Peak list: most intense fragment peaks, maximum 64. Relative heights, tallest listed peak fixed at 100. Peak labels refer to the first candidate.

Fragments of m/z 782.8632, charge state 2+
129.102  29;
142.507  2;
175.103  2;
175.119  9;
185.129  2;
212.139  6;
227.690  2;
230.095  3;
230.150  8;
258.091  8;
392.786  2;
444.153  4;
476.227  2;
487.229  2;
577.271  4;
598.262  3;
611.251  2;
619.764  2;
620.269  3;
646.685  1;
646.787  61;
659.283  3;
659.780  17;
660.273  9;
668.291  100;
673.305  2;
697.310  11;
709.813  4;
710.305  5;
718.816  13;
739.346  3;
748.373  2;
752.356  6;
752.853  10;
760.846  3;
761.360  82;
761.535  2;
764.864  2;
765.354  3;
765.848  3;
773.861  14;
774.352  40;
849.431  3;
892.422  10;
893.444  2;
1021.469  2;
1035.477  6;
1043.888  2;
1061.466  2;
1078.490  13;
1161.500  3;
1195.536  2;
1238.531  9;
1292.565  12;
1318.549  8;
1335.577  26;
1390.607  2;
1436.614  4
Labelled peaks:
y1 +R 175.119
y3 +WD 476.227
y4 +T 577.271
y5 +K(+43.01) 748.373
y7 +GS 892.422
y8 +E 1021.469
y9 +G 1078.490
y10 +C(+57.02) 1238.531
y10^2 619.764
y11 +P 1335.577
y11^2 668.291
y12 +T 1436.614
y12^2 718.816
b2 +KT 230.150
b4 +PC(+57.02) 487.229
b6 +GE 673.305
b12 1390.607
y9-17 1061.466
y10-17^2 611.251
y11-17 1318.549
y11-18^2 659.283
y11-17^2 659.780
y12-18^2 709.813
y12-17^2 710.305
b2-18 212.139
prec-18^2 773.861
prec-17^2 774.352
internal PC(+57.02)-28 230.095
internal PC(+57.02) 258.091
internal PC(+57.02)GE 444.153
y10^2 iso1 620.269
Candidates, best first:
1. KTPC(+57.02)GEGSK(+43.01)TWDR, probability 70%

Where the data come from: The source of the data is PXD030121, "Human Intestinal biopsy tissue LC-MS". The sample analysed here came from Homo sapiens. Sample details: material: colon biopsy tissue; clinical group: severe ulcerative colitis; treatment: none (no infliximab history). Protein cleavage by trypsin. MS instrument: Orbitrap Exploris 480 | fragmentation: HCD.